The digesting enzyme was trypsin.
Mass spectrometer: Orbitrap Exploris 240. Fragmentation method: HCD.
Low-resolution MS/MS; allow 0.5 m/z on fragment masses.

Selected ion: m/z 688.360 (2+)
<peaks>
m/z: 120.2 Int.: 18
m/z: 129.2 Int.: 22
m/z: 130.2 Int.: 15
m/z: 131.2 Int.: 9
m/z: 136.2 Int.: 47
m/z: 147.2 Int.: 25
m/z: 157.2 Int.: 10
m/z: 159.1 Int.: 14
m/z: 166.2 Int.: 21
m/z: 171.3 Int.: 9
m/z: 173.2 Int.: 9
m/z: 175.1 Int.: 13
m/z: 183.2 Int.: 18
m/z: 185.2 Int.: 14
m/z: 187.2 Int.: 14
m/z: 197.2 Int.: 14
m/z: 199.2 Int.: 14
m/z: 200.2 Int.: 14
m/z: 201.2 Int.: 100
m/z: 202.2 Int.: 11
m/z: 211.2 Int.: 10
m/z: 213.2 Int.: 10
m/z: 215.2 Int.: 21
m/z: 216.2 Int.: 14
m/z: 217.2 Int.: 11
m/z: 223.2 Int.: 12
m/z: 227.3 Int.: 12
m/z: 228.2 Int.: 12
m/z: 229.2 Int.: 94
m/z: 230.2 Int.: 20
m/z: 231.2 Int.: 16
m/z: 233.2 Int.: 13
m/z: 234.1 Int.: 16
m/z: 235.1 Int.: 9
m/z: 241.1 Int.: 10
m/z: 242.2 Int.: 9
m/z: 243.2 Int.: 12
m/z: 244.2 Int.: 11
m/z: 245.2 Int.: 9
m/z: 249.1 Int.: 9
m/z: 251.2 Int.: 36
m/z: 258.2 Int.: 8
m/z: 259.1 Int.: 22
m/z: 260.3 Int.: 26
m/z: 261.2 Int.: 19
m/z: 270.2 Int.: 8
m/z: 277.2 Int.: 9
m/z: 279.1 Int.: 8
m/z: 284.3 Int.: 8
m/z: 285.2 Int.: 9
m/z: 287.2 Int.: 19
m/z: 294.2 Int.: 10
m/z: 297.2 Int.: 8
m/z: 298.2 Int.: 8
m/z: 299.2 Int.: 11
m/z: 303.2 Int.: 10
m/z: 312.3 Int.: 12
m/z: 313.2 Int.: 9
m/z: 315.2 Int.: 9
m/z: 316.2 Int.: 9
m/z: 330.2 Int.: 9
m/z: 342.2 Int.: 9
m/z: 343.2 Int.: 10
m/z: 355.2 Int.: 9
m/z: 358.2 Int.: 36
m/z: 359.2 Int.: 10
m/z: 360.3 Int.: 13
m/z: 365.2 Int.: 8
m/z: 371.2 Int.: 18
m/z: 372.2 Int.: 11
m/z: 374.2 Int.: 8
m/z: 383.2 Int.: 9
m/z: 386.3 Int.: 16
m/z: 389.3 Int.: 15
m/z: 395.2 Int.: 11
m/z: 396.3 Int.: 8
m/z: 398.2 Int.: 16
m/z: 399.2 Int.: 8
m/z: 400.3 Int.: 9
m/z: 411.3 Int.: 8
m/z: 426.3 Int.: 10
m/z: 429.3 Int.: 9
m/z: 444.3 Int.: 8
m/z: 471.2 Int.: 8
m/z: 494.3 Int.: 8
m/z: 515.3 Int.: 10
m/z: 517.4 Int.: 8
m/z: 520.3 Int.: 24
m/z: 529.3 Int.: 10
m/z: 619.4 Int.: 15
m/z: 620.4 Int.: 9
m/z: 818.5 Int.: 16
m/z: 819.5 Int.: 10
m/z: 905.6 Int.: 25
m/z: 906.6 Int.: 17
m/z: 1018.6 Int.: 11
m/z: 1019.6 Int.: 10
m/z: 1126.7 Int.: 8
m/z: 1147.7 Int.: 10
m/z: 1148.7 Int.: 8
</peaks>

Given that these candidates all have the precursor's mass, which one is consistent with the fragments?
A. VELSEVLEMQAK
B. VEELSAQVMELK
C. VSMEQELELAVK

VEELSAQVMELK, option B.

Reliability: 0.99
Fragment assignments:
- y1-H2O, 129.2
- y1, 147.2
- a2, 201.2
- b2-H2O, 211.2
- b2, 229.2
- y2, 260.3
- a3, 330.2
- b3, 358.2
- b3 iso1, 359.2
- y6²⁺, 374.2
- y3, 389.3
- y8-H2O²⁺, 444.3
- b4, 471.2
- y4, 520.3
- y5, 619.4
- y7, 818.5
- y7 iso1, 819.5
- y8, 905.6
- y8 iso1, 906.6
- y9, 1018.6
- y10, 1147.7
- y10 iso1, 1148.7